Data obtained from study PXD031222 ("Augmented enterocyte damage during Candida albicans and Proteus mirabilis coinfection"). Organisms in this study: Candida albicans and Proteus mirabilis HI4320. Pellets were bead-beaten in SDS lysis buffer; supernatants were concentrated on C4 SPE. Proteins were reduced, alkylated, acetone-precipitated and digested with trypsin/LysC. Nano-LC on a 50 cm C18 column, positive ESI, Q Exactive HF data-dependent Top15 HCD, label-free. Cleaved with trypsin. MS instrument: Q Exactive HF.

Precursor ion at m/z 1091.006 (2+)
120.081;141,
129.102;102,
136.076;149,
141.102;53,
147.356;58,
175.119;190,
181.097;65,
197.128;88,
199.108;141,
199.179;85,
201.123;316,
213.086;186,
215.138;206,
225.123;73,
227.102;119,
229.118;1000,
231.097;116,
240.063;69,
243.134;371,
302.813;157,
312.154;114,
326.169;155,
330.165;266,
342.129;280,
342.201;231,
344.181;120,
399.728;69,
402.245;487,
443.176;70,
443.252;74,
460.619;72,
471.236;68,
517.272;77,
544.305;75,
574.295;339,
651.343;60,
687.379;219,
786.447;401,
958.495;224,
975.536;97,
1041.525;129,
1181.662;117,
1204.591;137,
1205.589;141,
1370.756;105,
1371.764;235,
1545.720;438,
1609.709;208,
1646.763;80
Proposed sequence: VEIETPEDYM(ox)GDVIGDLNR (very strong)
Mods: oxidation on M10
Chemical formula: C92H145N23O36S
Calculated monoisotopic mass: 2179.9943 Da
Bond coverage: 10 of 18
Source protein: Elongation factor G (fusA, B4EYV7)
Observed mass: 2179.997 Da
Interpreted peaks: Y immonium 136.076, y1 175.119, internal-TP-H2O 181.097, internal-TP 199.108, a2 201.123, internal-ET-H2O 213.086, internal-EI-CO 215.138, internal-EI-H2O 225.123, internal-PE 227.102, b2 229.118, internal-ET 231.097, internal-EI 243.134, internal-IET-H2O 326.169, internal-PED 342.129, b3 342.201, internal-IET 344.181, y3 402.245, internal-TPED 443.176, y4 517.272, y5 574.295, y6 687.379, y7 786.447, y9 958.495, y10-CH4SO 1041.525, y11-CH4SO 1204.591, y11-CH4SO M+1 1205.589, y14-CH4SO 1545.720, y14 1609.709, y15-CH4SO 1646.763